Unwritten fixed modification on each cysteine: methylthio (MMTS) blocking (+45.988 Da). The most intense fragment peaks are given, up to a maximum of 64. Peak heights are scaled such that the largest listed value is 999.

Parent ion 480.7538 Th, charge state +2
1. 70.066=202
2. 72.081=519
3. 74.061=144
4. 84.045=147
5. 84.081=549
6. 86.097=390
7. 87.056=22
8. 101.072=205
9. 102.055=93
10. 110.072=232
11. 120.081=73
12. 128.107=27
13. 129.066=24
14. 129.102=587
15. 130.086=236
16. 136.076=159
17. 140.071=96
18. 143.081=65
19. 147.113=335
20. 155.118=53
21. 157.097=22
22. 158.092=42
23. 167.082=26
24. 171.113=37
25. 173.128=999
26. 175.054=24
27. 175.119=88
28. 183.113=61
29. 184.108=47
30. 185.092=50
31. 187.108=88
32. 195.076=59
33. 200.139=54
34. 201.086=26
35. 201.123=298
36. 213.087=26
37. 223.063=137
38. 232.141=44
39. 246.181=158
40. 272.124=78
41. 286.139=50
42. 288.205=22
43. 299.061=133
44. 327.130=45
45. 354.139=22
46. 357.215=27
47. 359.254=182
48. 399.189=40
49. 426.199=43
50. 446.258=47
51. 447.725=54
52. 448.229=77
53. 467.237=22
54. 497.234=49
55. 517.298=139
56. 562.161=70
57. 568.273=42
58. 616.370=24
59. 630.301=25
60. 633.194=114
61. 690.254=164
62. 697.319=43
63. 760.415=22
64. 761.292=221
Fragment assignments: 129.102 (y1-H2O), 84.081 (Imm-K-NH3), 72.081 (Imm-V), 147.113 (y1), 130.086 (y1-NH3), 101.072 (a1), 246.181 (y2), 84.045 (Imm-E-H2O), 74.061 (Imm-T), 517.298 (y5), 102.055 (Imm-E), 272.124 (int(AAE)), 286.139 (int(DVA)), 497.234 (b5-H2O), 446.258 (y4), 327.130 (b3-H2O), 426.199 (b4-H2O), 697.319 (b7-H2O), 568.273 (b6-H2O), 357.215 (y3-H2O), 213.087 (b2-NH3), 616.370 (y6)
Sequence: QTDVAAEVK (prob. 99%)
Modified residues: none | Mass error: +0.7 ppm | Intensity explained: 44% | Bonds covered: 5 of 8 | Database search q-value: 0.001 | Organism: Homo sapiens | Neutral mass: 959.493 Da | Order not shown by the fragments: Q1-D3, A6-E7

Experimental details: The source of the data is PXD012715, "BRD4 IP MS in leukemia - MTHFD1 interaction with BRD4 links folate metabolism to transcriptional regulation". Material from Homo sapiens was analysed. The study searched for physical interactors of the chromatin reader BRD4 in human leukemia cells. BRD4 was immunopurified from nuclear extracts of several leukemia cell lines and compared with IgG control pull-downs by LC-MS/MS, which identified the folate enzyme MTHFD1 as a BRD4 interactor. The sample: strain: MV4-11; material: nuclear extract of leukemia cells; treatment: anti-BRD4 pull-down; extract: BRD4 immunopurification, on-bead digest. Protease used: trypsin. Spectra were acquired by HCD fragmentation; the instrument was Q Exactive.